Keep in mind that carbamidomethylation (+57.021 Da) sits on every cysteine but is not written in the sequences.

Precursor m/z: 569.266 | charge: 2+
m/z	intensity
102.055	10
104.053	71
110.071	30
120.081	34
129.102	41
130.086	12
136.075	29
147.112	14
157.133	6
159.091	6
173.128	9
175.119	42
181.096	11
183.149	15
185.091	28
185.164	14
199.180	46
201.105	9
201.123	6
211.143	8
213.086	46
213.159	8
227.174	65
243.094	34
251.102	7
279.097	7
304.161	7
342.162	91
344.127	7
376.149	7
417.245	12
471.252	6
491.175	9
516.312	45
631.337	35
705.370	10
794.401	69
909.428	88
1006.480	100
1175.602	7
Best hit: MPDYDVLER [very strong, 99%]
Elemental formula: C49H76N12O17S | Calculated monoisotopic mass: 1136.5172 Da | Explained intensity: 59% | Backbone bonds with an ion: 8 of 8 | Neutral mass: 1136.517 Da | Order taken from the database: none
Explained peaks: 102.055: imm(E), 104.053: imm(M), 136.075: imm(Y), 175.119: y1, 185.091: internal PD-CO, 185.164: internal VL-CO, 201.105: a2, 213.086: internal PD, 213.159: internal VL, 251.102: internal DY-CO, 279.097: internal DY, 304.161: y2, 344.127: b3, 376.149: internal PDY, 417.245: y3, 491.175: internal PDYD, 516.312: y4, 631.337: y5, 794.401: y6, 909.428: y7, 1006.480: y8

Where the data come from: Proteins were digested with trypsin. Acquired on Q Exactive. Where isotope peaks gave a fragment's charge, it was converted to its singly charged m/z.